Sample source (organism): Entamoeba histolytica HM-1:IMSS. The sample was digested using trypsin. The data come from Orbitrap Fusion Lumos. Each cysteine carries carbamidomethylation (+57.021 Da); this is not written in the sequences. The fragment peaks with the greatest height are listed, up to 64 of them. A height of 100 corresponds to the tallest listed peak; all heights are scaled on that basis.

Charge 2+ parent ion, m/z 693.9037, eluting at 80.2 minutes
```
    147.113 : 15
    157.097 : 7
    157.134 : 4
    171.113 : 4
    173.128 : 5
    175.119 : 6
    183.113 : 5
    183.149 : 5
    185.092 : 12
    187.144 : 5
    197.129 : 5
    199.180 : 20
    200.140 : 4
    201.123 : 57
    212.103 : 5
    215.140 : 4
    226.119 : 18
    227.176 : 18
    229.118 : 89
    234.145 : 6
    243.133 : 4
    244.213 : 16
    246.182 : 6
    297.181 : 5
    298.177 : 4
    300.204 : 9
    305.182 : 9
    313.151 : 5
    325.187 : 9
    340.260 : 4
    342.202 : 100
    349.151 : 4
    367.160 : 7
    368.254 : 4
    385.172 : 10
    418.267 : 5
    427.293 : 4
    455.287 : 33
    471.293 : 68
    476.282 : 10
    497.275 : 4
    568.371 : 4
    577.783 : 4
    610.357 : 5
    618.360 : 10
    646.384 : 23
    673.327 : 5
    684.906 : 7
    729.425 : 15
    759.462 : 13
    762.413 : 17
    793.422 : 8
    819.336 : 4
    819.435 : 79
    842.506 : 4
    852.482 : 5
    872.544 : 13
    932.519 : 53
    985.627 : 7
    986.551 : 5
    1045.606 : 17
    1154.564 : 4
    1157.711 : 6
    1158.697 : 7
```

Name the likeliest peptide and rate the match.
#1 DILLLGGSFPQVK - confident, 99%

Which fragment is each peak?
mz,ion
342.202,b3
229.118,b2
819.435,y8
471.293,y4
201.123,a2
932.519,y9
455.287,b4
199.180,internal-IL-CO
227.176,internal-IL
226.119,internal-PQ
1045.606,y10
762.413,y7
147.113,y1
618.360,y5
325.187,internal-PQV
1158.697,y11
246.182,y2
568.371,b5
427.293,a4
340.260,internal-ILL
349.151,internal-GGSF
171.113,internal-LG

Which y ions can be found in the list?
y1, y2, y4, y5, y7, y8, y9, y10 and y11.

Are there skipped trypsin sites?
Missed sites: 0.

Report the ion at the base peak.
Assignment for m/z 342.202: b3, i.e. the first 3 residues (DIL), charge 1+.

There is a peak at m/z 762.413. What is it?
The identity of the m/z 762.413 peak is y7: the last 7 residues (GSFPQVK), charge 1+.